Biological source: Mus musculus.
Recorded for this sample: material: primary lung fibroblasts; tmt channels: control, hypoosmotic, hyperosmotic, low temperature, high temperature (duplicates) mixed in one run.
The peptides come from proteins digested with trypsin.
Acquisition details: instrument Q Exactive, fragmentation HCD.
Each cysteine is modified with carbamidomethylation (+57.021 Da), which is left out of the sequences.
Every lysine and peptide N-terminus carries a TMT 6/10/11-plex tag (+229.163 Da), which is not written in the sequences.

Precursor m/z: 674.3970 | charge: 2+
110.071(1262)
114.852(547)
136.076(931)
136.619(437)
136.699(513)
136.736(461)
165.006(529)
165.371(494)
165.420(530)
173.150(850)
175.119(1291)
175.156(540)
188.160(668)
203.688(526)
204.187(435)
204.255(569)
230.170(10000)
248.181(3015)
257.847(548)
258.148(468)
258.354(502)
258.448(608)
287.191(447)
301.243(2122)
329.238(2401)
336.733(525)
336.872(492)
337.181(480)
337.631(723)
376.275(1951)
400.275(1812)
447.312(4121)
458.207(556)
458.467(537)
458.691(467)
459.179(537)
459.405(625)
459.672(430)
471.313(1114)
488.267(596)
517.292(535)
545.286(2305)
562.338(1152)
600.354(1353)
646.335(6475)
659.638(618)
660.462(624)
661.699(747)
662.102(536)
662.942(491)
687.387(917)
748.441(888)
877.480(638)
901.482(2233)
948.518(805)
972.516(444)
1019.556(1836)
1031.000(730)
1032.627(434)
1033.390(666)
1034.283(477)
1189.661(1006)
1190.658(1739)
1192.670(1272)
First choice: VAAESVDAK
Match confidence: 0.99
Formula: C53[13C]8H104N12[15N]2O19
Precursor error: -1.2 ppm
Matched intensity: 45%
Source protein: Cdc42-interacting protein 4 (Trip10, Q8CJ53)
Species: Mus musculus
Observed mass: 1346.779 Da
Order taken from the database: none
Fragment annotation: {"230.170": "tag ion", "447.312": "y2+", "329.238": "b1+", "901.482": "b7+", "301.243": "a1+", "376.275": "y1+", "1019.556": "y8+", "400.275": "b2+", "600.354": "b4+", "562.338": "y3+", "471.313": "b3+", "687.387": "b5+", "748.441": "y5+", "948.518": "y7+", "877.480": "y6+", "972.516": "b8+"}